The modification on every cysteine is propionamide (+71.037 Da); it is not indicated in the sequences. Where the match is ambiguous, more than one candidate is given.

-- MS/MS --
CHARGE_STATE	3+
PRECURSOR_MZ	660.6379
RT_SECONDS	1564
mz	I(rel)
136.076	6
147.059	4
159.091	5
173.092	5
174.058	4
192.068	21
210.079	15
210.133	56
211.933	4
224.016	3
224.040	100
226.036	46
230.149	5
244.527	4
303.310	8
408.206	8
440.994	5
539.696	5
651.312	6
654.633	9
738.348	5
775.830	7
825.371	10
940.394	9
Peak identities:
408.21 y4
651.31 y6 +GW
738.35 y7 +S
825.37 y8 +S
940.39 y9 +D
775.83 y14 2+
173.09 a2
654.63 precursor-H2O 3+
136.08 imm(Y)
159.09 imm(W)
Peptide matches: {"EATKGFYDKDSSGWSSSK": "good, 90%"}
PTMs: none | Chemical formula: C86H126N22O32 | Monoisotopic mass: 1978.8908 Da | Explained intensity: 20% | Cleavages seen: 6 of 17 | Protein match: ATP-dependent RNA helicase DDX3X (Ddx3x, Q62167) | Position in protein: 47-64 | Species: Mus musculus | Order not fixed by the main ion series: E1-K4, G5-K9, G13-W14, S15-K18

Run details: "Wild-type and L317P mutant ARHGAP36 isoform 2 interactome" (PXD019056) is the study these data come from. Material from Mus musculus was analysed. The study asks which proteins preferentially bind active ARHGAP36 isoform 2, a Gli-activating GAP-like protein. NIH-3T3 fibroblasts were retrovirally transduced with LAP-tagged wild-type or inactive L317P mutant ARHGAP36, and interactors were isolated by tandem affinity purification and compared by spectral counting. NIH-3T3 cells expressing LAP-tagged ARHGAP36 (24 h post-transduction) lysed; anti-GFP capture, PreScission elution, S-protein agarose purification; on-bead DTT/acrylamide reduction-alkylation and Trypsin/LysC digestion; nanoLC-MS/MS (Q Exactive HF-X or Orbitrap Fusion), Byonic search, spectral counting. Conditions of this sample: strain: NIH-3T3; material: fibroblast cells; treatment: retroviral transduction of ARHGAP36-LAP; time: 24 hours after transduction; medium: DMEM with 10% calf serum; extract: LAP tandem affinity purification (anti-GFP and S-protein beads), on-bead digest. Proteins were proteolysed with trypsin.